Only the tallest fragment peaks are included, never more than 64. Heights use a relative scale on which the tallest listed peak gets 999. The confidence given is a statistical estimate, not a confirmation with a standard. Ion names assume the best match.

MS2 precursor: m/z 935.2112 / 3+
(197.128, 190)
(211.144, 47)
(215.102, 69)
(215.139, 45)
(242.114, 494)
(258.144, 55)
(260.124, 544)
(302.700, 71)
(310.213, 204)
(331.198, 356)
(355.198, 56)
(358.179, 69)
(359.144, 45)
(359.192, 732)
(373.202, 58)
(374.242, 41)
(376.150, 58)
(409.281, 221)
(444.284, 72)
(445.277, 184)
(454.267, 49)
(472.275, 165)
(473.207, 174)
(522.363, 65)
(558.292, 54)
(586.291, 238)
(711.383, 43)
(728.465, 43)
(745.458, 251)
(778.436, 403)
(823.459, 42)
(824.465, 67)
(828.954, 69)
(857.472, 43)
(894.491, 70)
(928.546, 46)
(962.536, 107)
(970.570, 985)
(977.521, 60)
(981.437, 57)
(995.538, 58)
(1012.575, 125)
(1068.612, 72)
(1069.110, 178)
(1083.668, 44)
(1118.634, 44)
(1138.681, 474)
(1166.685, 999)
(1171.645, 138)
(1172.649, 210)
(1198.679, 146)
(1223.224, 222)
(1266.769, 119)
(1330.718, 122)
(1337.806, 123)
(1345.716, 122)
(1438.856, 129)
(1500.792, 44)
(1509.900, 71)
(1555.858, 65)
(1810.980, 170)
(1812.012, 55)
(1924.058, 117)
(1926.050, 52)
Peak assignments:
374.242	y4
445.277	y5
728.465	y8
928.546	y10
1138.681	y12
1266.769	y13
1337.806	y14
1438.856	y15
1509.900	y16
1810.980	y19
1924.058	y20
962.536	y20^2+
1068.612	y22^2+
1166.685	y24^2+
1223.224	y25^2+
260.124	b3
359.192	b4
472.275	b5
242.114	b3-H2O
454.267	b5-H2O
824.465	b17-H2O^2+
1171.645	b24-NH3^2+
331.198	a4
444.284	a5
197.128	int PV
211.144	int IP
258.144	int SAV
310.213	int VIP
409.281	int VIPV
522.363	int PVLVI
1069.110	y22^2+ iso1
Rank 1: TSAVIPVLVIDDAATAKPLAEALVAGGLK (0.99)
PTMs: none
Molecular formula: C127H219N31O39
Theoretical neutral mass: 2802.6106 Da
Precursor mass error: +0.4 ppm
Explained intensity: 62%
Bonds covered: 15 of 28
Neutral mass: 2802.612 Da
Stretches of unproven order: T1-A3, P6-V7, L8-V9, D11-A13, P18-L19, A20-E21, A22-V24, G26-K29
Probably mixed in: DVTPLM[Oxidation]DIPQPFQILK/2 at m/z 936.00, with b2 215.102, y6 745.458, y8 970.570, y10 1198.679, y11 1345.716, y13 1555.858

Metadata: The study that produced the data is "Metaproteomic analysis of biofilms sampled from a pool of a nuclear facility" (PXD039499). The sample: organism: biofilm bacterial community (Sphingomonas, Caulobacter, Acidovorax); material: biofilm scraped from pool wall; setting: storage pool for radioactive materials in a nuclear facility. Proteins were digested with trypsin. Measured on Q Exactive HF.